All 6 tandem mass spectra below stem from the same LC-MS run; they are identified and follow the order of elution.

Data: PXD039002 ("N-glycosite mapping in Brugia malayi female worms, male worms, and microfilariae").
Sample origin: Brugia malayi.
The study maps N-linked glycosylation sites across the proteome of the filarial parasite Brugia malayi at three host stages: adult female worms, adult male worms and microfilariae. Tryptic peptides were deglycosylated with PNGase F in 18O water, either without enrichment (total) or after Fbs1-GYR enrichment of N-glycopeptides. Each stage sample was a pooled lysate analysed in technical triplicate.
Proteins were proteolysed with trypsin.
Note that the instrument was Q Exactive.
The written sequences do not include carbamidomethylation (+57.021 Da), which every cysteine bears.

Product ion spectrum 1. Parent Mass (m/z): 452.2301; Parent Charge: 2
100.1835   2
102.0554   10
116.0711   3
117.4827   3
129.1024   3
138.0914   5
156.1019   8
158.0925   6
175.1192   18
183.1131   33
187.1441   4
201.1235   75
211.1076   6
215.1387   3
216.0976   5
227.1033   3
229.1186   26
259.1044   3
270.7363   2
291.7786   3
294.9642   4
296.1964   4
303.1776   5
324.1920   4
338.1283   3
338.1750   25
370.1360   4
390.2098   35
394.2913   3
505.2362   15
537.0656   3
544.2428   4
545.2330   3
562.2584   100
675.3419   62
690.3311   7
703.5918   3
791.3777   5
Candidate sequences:
1. EVIGDSQR | 99%
Ion assignments:
100.1835   2 (?)
102.0554   10 (a1)
116.0711   3 (?)
117.4827   3 (?)
129.1024   3 (?)
138.0914   5 (?)
156.1019   8 (?)
158.0925   6 (y1-NH3)
175.1192   18 (y1)
183.1131   33 (?)
187.1441   4 (?)
201.1235   75 (a2)
211.1076   6 (b2-H2O)
215.1387   3 (?)
216.0976   5 (int. SQ)
227.1033   3 (?)
229.1186   26 (b2)
259.1044   3 (?)
270.7363   2 (?)
291.7786   3 (?)
294.9642   4 (?)
296.1964   4 (?)
303.1776   5 (y2)
324.1920   4 (b3-H2O)
338.1283   3 (?)
338.1750   25 (y6++)
370.1360   4 (?)
390.2098   35 (y3)
394.2913   3 (?)
505.2362   15 (y4)
537.0656   3 (?)
544.2428   4 (y5-H2O)
545.2330   3 (y5-NH3)
562.2584   100 (y5)
675.3419   62 (y6)
690.3311   7 (?)
703.5918   3 (?)
791.3777   5 (?)

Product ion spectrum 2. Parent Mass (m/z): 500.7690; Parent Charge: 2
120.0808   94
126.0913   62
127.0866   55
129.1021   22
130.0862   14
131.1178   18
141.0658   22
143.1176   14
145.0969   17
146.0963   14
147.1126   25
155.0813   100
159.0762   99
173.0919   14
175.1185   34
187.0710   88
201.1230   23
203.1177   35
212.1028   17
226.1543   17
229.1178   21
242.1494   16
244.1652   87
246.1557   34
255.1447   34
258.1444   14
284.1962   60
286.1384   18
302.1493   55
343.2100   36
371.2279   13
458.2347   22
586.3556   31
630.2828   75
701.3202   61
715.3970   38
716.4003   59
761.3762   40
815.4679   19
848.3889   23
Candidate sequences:
1. DAVEASALPK | 99%
Ion assignments:
120.0808   94 (?)
126.0913   62 (?)
127.0866   55 (?)
129.1021   22 (y1-H2O)
130.0862   14 (y1-NH3)
131.1178   18 (?)
141.0658   22 (?)
143.1176   14 (?)
145.0969   17 (?)
146.0963   14 (?)
147.1126   25 (y1)
155.0813   100 (?)
159.0762   99 (a2)
173.0919   14 (?)
175.1185   34 (?)
187.0710   88 (b2)
201.1230   23 (?)
203.1177   35 (?)
212.1028   17 (?)
226.1543   17 (y2-H2O)
229.1178   21 (?)
242.1494   16 (?)
244.1652   87 (y2)
246.1557   34 (?)
255.1447   34 (?)
258.1444   14 (a3)
284.1962   60 (?)
286.1384   18 (b3)
302.1493   55 (?)
343.2100   36 (?)
371.2279   13 (?)
458.2347   22 (?)
586.3556   31 (y6)
630.2828   75 (?)
701.3202   61 (?)
715.3970   38 (y7)
716.4003   59 (?)
761.3762   40 (?)
815.4679   19 (?)
848.3889   23 (?)

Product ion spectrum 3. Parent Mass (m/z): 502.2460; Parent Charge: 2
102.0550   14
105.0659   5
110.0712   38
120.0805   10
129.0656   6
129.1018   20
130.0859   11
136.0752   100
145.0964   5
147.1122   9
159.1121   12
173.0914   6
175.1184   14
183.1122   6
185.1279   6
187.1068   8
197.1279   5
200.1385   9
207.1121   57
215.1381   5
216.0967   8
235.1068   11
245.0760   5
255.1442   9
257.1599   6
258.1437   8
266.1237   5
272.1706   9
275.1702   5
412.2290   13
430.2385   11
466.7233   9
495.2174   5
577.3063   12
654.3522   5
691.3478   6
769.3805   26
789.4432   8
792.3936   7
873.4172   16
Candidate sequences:
1. AYDELHQK | 99%
Ion assignments:
102.0550   14 (imm(E))
105.0659   5 (?)
110.0712   38 (imm(H))
120.0805   10 (?)
129.0656   6 (?)
129.1018   20 (y1-H2O)
130.0859   11 (y1-NH3)
136.0752   100 (imm(Y))
145.0964   5 (?)
147.1122   9 (y1)
159.1121   12 (?)
173.0914   6 (?)
175.1184   14 (?)
183.1122   6 (?)
185.1279   6 (?)
187.1068   8 (?)
197.1279   5 (?)
200.1385   9 (?)
207.1121   57 (a2)
215.1381   5 (?)
216.0967   8 (?)
235.1068   11 (b2)
245.0760   5 (int. DE)
255.1442   9 (?)
257.1599   6 (y2-H2O)
258.1437   8 (y2-NH3)
266.1237   5 (int. HQ)
272.1706   9 (?)
275.1702   5 (y2)
412.2290   13 (y3)
430.2385   11 (?)
466.7233   9 (y7++)
495.2174   5 (int. DELH)
577.3063   12 (?)
654.3522   5 (y5)
691.3478   6 (?)
769.3805   26 (y6)
789.4432   8 (?)
792.3936   7 (?)
873.4172   16 (?)

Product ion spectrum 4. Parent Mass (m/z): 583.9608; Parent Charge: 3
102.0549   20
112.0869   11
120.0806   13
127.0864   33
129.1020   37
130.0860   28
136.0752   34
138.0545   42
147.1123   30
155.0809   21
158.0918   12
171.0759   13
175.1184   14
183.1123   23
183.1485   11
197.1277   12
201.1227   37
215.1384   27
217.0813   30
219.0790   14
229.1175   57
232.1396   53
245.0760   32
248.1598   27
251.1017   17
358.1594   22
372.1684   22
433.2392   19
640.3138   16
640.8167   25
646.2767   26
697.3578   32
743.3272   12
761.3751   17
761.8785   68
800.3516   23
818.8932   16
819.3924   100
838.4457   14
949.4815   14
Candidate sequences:
1. IDELDYSRPLDGQTK | 99%
Ion assignments:
102.0549   20 (imm(E))
112.0869   11 (imm(R-NH3))
120.0806   13 (?)
127.0864   33 (?)
129.1020   37 (y1-H2O)
130.0860   28 (y1-NH3)
136.0752   34 (imm(Y))
138.0545   42 (?)
147.1123   30 (y1)
155.0809   21 (?)
158.0918   12 (?)
171.0759   13 (?)
175.1184   14 (?)
183.1123   23 (?)
183.1485   11 (?)
197.1277   12 (?)
201.1227   37 (a2)
215.1384   27 (?)
217.0813   30 (?)
219.0790   14 (?)
229.1175   57 (b2)
232.1396   53 (?)
245.0760   32 (?)
248.1598   27 (y2)
251.1017   17 (?)
358.1594   22 (b3)
372.1684   22 (?)
433.2392   19 (y4)
640.3138   16 (y11++)
640.8167   25 (y11++ isotope)
646.2767   26 (?)
697.3578   32 (?)
743.3272   12 (?)
761.3751   17 (y13++)
761.8785   68 (?)
800.3516   23 (?)
818.8932   16 (y14++)
819.3924   100 (?)
838.4457   14 (?)
949.4815   14 (?)

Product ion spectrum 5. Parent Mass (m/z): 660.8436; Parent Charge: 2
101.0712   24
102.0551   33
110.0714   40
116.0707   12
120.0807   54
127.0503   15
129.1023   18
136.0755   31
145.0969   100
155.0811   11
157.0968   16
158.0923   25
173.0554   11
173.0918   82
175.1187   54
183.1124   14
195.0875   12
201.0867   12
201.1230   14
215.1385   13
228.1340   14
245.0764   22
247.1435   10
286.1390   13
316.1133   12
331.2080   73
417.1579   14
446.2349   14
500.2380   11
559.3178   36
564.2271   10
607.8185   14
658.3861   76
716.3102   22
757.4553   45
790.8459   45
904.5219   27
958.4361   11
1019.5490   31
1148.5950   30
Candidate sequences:
1. TAEDFVVIDGVR | 99%
Ion assignments:
101.0712   24 (?)
102.0551   33 (imm(E))
110.0714   40 (?)
116.0707   12 (?)
120.0807   54 (imm(F))
127.0503   15 (?)
129.1023   18 (int. GV-CO)
136.0755   31 (?)
145.0969   100 (a2)
155.0811   11 (b2-H2O)
157.0968   16 (int. GV)
158.0923   25 (y1-NH3)
173.0554   11 (int. DG)
173.0918   82 (b2)
175.1187   54 (y1)
183.1124   14 (?)
195.0875   12 (?)
201.0867   12 (int. AE)
201.1230   14 (?)
215.1385   13 (?)
228.1340   14 (?)
245.0764   22 (int. ED)
247.1435   10 (int. FV)
286.1390   13 (int. IDG)
316.1133   12 (int. AED)
331.2080   73 (y3)
417.1579   14 (b4)
446.2349   14 (y4)
500.2380   11 (?)
559.3178   36 (y5)
564.2271   10 (b5)
607.8185   14 (?)
658.3861   76 (y6)
716.3102   22 (?)
757.4553   45 (y7)
790.8459   45 (?)
904.5219   27 (y8)
958.4361   11 (?)
1019.5490   31 (y9)
1148.5950   30 (y10)

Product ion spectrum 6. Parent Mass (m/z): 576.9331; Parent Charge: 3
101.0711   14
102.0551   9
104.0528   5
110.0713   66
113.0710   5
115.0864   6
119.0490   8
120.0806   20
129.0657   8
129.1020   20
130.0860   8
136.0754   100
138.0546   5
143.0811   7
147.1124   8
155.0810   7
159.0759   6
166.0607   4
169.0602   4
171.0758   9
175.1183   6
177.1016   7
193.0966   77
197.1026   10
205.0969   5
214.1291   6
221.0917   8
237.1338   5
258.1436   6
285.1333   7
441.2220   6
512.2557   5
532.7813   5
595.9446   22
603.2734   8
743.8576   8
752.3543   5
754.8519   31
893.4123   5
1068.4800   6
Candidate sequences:
1. GYGFVHFETEESAQK | 90%
Ion assignments:
101.0711   14 (imm(Q))
102.0551   9 (imm(E))
104.0528   5 (?)
110.0713   66 (imm(H))
113.0710   5 (?)
115.0864   6 (?)
119.0490   8 (?)
120.0806   20 (imm(F))
129.0657   8 (?)
129.1020   20 (y1-H2O)
130.0860   8 (y1-NH3)
136.0754   100 (imm(Y))
138.0546   5 (?)
143.0811   7 (?)
147.1124   8 (y1)
155.0810   7 (?)
159.0759   6 (int. SA)
166.0607   4 (?)
169.0602   4 (?)
171.0758   9 (?)
175.1183   6 (?)
177.1016   7 (int. GF-CO)
193.0966   77 (a2)
197.1026   10 (?)
205.0969   5 (int. GF)
214.1291   6 (?)
221.0917   8 (b2)
237.1338   5 (int. VH)
258.1436   6 (y2-NH3)
285.1333   7 (int. HF)
441.2220   6 (int. GFVH)
512.2557   5 (?)
532.7813   5 (?)
595.9446   22 (?)
603.2734   8 (y10++)
743.8576   8 (?)
752.3543   5 (?)
754.8519   31 (y13++)
893.4123   5 (?)
1068.4800   6 (y9)